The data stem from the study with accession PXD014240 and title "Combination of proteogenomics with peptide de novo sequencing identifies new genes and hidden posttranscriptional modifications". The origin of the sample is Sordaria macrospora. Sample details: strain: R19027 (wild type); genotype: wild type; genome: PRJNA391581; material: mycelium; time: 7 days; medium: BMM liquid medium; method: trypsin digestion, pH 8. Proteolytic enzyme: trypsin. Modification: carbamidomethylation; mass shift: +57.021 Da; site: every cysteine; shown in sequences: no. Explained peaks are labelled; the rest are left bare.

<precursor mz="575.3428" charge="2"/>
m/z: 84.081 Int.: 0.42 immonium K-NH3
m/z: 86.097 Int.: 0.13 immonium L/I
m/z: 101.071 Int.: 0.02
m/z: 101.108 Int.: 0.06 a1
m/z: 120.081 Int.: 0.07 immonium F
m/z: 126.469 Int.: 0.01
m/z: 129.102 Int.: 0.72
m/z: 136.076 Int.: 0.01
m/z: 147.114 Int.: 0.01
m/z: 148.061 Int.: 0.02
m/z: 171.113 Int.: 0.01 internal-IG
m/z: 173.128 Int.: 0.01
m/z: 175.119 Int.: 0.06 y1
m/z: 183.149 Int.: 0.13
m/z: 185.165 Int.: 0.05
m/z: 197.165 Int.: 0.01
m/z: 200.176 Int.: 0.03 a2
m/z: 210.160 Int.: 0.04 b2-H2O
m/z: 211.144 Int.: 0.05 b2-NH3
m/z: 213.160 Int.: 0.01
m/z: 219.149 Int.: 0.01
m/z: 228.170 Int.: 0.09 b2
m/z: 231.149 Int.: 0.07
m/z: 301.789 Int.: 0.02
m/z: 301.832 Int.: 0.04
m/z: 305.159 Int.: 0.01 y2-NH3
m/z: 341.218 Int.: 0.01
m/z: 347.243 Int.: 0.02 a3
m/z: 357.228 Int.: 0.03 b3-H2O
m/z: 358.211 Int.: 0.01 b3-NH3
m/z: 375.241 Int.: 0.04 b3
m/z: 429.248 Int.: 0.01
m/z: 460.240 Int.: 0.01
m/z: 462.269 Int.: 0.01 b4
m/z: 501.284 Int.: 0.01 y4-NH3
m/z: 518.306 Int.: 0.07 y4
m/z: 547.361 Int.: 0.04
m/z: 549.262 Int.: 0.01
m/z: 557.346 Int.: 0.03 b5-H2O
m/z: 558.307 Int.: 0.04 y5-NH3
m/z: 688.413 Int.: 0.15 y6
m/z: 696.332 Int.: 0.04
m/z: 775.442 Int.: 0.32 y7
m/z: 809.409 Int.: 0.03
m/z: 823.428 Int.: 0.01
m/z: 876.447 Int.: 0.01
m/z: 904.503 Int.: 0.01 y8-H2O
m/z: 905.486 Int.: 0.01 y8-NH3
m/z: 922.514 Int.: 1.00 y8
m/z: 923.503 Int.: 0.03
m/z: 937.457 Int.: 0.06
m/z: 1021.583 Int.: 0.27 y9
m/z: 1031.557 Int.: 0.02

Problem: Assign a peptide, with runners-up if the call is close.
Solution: KVFSIGPVFR
Probability: 0.99